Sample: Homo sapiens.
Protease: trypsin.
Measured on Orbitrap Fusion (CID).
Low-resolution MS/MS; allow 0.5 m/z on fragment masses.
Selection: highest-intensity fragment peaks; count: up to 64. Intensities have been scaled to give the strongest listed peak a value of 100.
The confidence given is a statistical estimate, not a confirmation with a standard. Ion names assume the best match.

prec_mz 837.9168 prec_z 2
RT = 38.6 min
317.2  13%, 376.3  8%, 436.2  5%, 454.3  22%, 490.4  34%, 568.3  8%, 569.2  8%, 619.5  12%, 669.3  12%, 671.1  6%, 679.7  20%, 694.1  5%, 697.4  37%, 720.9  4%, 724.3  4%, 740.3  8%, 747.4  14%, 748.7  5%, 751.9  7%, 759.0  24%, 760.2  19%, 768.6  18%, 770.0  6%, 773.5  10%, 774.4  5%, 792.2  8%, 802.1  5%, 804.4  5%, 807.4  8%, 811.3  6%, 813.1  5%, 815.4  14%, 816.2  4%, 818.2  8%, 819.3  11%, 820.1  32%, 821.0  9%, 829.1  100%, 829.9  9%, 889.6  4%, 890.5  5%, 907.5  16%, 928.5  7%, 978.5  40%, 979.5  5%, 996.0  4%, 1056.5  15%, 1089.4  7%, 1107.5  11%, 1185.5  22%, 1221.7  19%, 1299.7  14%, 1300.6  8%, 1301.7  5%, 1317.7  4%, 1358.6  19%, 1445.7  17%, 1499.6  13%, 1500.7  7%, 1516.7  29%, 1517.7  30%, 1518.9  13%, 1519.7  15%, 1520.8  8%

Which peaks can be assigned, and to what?
376.3 y1 +K[TMT6plex] | 490.4 y2 +N | 619.5 y3 +E | 747.4 y4 +Q | 907.5 y5 +C[Carbamidomethyl] | 978.5 y6 +A | 1107.5 y7 +E | 1221.7 y8 +N | 1358.6 y9 +H | 317.2 b1 +[TMT6plex]-S | 454.3 b2 +H | 568.3 b3 +N | 697.4 b4 +E | 928.5 b6 +AC[Carbamidomethyl] | 1056.5 b7 +Q | 1185.5 b8 +E | 1299.7 b9 +N | 889.6 y5-H2O | 890.5 y5-NH3 | 436.2 b2-H2O | 669.3 a4 | 740.3 a5 | 829.1 parent-H2O(2+) | 979.5 y6 13C | 1300.6 b9 13C

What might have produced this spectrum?
[TMT6plex]-SHNEAC[Carbamidomethyl]QENK[TMT6plex] 99%